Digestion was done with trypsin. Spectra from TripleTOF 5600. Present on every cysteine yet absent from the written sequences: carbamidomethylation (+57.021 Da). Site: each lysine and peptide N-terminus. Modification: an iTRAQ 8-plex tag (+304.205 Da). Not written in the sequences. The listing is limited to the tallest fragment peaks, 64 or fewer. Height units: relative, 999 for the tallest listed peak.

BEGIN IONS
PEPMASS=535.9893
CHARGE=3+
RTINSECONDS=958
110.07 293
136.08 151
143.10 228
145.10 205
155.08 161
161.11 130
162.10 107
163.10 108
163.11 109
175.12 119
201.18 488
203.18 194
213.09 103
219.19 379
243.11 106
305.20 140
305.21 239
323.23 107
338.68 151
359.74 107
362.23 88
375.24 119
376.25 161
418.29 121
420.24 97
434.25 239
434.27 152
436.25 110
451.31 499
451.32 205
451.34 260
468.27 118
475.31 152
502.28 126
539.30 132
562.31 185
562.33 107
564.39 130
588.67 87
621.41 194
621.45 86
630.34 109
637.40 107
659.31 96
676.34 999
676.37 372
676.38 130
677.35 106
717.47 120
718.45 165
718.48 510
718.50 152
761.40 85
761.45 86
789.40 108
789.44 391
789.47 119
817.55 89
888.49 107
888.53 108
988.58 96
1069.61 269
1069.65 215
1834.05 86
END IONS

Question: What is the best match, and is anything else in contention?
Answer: EQNIVPGIK 0.99

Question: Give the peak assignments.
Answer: 451.32 y1 | 564.39 y2 | 621.41 y3 | 718.48 y4 | 359.74 y4^2 | 817.55 y5 | 434.25 b1 | 562.31 b2 | 676.37 b3 | 789.44 b4 | 888.49 b5 | 659.31 b3-17 | 761.45 a4 | 305.21 intact tag